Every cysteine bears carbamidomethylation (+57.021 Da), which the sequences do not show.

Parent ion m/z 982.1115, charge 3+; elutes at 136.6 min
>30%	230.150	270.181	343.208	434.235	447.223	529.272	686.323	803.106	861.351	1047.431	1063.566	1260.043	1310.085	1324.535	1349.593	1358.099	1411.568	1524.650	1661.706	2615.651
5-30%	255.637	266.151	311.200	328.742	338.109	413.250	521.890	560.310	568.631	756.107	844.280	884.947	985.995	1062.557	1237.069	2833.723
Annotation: 343.208 is y3 +PAR | 529.272 is y5 +GE | 861.351 is y8 +GCD | 1047.431 is y9 +W | 1324.535 is y11 +NY | 1411.568 is y12 +S | 1524.650 is y13 +L | 1661.706 is y14 +H | 1260.043 is y21²⁺ | 1358.099 is y23²⁺ +PV | 230.150 is b2 +TK | 1349.593 is y23-NH3²⁺ | 447.223 is int PVSY | 560.310 is int PVSYL
Proposed peptide: TKPVSYLFDMTHLSNYWGCDGEPAR [0.90]
PTMs: only the fixed ones
Calculated monoisotopic mass: 2943.3320 Da
Error: -6.6 ppm
Intensity explained: 56%
Taxon: Sparus aurata
Measured neutral mass: 2943.313 Da

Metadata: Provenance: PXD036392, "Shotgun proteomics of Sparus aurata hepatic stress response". Sample: Sparus aurata. Conditions of this sample: material: liver; trial: net handling; time: 45 days. Proteins were cut into peptides with trypsin. MS/MS acquired on Q Exactive.